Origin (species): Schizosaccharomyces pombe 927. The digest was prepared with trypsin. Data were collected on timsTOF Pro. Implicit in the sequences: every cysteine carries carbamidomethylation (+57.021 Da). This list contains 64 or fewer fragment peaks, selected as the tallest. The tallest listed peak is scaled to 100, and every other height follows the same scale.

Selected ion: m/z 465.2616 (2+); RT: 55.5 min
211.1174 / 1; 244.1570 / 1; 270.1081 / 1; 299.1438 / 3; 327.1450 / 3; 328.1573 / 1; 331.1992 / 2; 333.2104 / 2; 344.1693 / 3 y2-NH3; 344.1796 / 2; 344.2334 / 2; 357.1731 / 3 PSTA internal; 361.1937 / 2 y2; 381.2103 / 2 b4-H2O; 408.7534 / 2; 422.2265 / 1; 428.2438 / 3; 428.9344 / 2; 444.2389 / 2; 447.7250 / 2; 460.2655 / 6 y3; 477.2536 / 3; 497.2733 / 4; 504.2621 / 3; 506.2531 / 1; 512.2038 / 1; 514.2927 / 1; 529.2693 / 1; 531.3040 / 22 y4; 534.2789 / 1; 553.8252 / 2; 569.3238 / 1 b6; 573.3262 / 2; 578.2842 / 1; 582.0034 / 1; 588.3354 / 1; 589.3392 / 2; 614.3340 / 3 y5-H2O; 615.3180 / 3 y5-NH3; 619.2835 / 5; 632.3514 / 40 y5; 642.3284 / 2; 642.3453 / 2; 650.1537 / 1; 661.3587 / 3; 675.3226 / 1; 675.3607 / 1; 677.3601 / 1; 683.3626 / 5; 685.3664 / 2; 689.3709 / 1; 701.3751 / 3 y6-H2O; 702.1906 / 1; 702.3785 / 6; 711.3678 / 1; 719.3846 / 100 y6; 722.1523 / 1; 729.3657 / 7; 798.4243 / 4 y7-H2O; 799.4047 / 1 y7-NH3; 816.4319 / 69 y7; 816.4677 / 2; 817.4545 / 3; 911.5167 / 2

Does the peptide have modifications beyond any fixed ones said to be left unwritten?
None to report.

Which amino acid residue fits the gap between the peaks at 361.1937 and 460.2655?
The gap is 99.0718, which matches valine (V), residue mass 99.0684.

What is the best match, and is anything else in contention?
LPSTAVWR, very high, 99%